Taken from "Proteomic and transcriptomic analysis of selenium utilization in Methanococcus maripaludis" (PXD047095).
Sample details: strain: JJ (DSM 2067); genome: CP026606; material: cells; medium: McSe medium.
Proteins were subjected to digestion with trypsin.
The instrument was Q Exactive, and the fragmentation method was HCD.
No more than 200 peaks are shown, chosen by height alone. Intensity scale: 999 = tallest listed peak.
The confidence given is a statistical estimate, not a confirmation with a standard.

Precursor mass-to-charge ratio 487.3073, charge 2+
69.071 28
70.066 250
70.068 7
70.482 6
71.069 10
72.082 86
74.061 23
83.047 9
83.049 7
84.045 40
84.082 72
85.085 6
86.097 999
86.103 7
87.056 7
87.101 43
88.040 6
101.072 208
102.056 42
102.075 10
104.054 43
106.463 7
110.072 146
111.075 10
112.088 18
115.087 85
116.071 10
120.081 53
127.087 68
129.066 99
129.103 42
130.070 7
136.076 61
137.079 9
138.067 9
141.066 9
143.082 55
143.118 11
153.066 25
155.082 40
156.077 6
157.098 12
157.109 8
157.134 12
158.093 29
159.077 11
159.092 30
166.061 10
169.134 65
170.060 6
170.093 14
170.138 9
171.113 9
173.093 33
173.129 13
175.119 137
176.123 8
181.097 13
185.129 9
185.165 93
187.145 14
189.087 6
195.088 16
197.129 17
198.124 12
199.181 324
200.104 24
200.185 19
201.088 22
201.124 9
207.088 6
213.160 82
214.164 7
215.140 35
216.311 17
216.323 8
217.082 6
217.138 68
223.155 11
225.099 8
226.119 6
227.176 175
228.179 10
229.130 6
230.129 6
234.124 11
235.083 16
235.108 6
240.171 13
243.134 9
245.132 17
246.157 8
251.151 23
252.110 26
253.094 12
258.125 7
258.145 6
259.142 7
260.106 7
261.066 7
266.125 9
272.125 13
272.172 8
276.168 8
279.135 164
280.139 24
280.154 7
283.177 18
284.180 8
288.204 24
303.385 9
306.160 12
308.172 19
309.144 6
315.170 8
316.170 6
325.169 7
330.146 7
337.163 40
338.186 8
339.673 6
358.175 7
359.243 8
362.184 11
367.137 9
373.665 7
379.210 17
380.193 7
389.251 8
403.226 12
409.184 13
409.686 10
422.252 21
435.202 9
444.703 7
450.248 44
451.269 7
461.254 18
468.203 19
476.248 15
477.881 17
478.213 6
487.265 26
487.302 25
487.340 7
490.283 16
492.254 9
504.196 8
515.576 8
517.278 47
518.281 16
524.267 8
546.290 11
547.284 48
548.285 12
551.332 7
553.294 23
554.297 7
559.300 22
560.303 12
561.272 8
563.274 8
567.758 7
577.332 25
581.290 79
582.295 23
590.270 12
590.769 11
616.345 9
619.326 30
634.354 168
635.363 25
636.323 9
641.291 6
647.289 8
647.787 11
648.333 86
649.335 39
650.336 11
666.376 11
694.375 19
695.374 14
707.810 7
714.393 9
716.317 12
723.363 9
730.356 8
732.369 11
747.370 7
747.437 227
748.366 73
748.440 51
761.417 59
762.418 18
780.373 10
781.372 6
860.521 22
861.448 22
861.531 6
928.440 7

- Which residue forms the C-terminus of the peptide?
  Arginine, i.e. R.

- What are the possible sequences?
  ILIGSTLTR (secure)

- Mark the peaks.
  [(74.061, "imm T"), (86.097, "imm L/I"), (87.101, "imm L/I isotope"), (112.088, "imm R-NH3"), (157.109, "y1-H2O"), (158.093, "y1-NH3"), (175.119, "y1"), (176.123, "y1 isotope"), (199.181, "a2"), (200.185, "a2 isotope"), (227.176, "b2"), (228.179, "b2 isotope"), (258.145, "int. IGS"), (259.142, "y2-NH3"), (276.168, "y2"), (389.251, "y3"), (422.252, "y8-NH3++"), (577.332, "y5"), (616.345, "y6-H2O"), (634.354, "y6"), (747.437, "y7"), (748.440, "y7 isotope"), (860.521, "y8"), (861.531, "y8 isotope")]

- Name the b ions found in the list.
  b2.

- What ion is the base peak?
  The peak at m/z 86.097 belongs to imm L/I, i.e. the immonium ion of leucine or isoleucine.

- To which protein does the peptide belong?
  Cell division protein FtsZ (ftsZ_1, A0A2L1CBH9), residues 75 to 83 (not unique: other genes encoding it, 1).

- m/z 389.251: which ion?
  Ion y3 is the peak at m/z 389.251: the last 3 residues (LTR), charge 1+.